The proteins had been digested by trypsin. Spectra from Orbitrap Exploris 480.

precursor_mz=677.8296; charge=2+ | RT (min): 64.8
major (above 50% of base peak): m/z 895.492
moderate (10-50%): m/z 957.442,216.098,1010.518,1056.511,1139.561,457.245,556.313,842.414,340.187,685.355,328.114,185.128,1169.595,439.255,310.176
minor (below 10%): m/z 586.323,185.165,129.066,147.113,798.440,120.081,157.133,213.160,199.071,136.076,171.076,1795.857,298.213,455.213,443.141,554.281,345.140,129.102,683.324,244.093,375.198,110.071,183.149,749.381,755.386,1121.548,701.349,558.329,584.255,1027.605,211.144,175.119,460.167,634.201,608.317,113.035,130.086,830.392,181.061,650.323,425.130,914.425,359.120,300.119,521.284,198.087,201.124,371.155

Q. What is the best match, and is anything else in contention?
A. TNEDPLEVFYK
P(correct): 0.99
Could also be: none found

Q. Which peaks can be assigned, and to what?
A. y_1 +K 147.113 | y_2 +Y 310.176 | y_3 +F 457.245 | y_4 +V 556.313 | y_5 +E 685.355 | y_6 +L 798.440 | y_7 +P 895.492 | y_8 +D 1010.518 | y_9 +E 1139.561 | b_2 +TN 216.098 | b_3 +E 345.140 | b_4 +D 460.167 | y_1-H2O 129.102 | y_1-NH3 130.086 | y_9-H2O 1121.548 | b_2-H2O 198.087 | b_2-NH3 199.071 | b_3-NH3 328.114 | b_4-NH3 443.141 | int. PL-CO 183.149 | int. PL 211.144 | int. NE 244.093 | int. PLE 340.187 | int. NED 359.120 | int. PLEV 439.255 | int. EDPL 455.213 | int. PLEVF 586.323 | imm(F) 120.081 | imm(Y) 136.076
Likely interfering peptide: ALLVDSFYNGVR, 2+, precursor 677.36. Ions: y_1 175.119 | b_2 185.128 | b_3 298.213 | y_5 608.317 | y_6 755.386 | y_7 842.414 | y_8 957.442 | y_9 1056.511 | y_10 1169.595